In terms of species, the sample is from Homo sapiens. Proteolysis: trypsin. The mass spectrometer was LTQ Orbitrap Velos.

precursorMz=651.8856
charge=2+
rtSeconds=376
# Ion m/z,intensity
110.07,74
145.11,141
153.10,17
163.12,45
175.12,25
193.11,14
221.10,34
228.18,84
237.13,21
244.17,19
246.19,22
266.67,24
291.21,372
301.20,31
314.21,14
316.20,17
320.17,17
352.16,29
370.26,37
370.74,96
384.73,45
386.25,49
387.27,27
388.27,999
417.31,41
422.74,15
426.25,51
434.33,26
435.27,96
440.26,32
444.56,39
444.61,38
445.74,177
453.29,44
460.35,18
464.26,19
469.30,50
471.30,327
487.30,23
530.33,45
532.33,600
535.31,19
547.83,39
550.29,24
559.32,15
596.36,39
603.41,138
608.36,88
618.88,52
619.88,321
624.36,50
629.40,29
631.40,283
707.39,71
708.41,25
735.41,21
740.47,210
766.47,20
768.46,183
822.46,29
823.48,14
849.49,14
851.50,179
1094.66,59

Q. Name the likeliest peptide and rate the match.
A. [iTRAQ4plex]-K[iTRAQ4plex]DVHM[Oxidation]PK[iTRAQ4plex] (confidence 0.99)

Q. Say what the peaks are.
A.
* 110.07 = imm H
* 237.13 = int VH
* 291.21 = y1
* 352.16 = int DVH
* 370.26 = y2-H2O
* 384.73 = b4 2+
* 388.27 = y2
* 417.31 = b1
* 471.30 = y3-CH4SO
* 532.33 = b2
* 535.31 = y3
* 603.41 = a3
* 608.36 = y4-CH4SO
* 619.88 = prec-CH4SO 2+
* 631.40 = b3
* 740.47 = a4
* 768.46 = b4
* 822.46 = y6-CH4SO
* 851.50 = b5-CH4SO

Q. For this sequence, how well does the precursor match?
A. Since the calculated m/z is 651.8818, the error works out to +5.8 ppm.

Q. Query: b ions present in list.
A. b1, b2, b3 and b4.

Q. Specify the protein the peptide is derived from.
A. Putative ribosomal protein eS10-like (RPS10P5, Q9NQ39), residues 25 to 31 (not unique: other genes encoding it, 1).

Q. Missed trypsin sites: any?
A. Cleavage was missed after K1, for a total of 1.